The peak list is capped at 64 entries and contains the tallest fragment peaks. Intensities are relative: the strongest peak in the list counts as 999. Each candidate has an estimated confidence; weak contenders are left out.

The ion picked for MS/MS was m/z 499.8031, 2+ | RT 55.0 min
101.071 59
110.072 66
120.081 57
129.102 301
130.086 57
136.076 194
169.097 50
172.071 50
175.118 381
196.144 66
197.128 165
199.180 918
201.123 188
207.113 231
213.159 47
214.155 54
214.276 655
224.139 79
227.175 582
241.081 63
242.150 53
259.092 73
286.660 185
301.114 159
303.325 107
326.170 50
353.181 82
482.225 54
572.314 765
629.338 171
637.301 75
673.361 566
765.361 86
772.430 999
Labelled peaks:
101.071: immonium Q
169.097: int. PA
175.118: y1
199.180: a2
201.123: int. VT
213.159: int. IV
227.175: b2
286.660: y5++
572.314: y5
673.361: y6
772.430: y7
Peptide: LIVTPATQR
Confidence: highly likely
Molecular formula: C44H79N13O13
Calculated monoisotopic mass: 997.5920 Da
Intensity explained: 62%
Bonds covered: 4 of 8
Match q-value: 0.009
Protein match: 3-isopropylmalate dehydratase large subunit (leuC, B9L6Y8)
Position in protein: 332-340

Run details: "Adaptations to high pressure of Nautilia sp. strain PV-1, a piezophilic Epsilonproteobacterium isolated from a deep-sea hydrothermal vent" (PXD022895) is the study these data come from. The sample under study is from Nautilia sp. PV-1. Recorded for this sample: strain: PV-1; material: cells; genome: NZ_CP026530. Protein cleavage by trypsin. Measured on Q Exactive HF.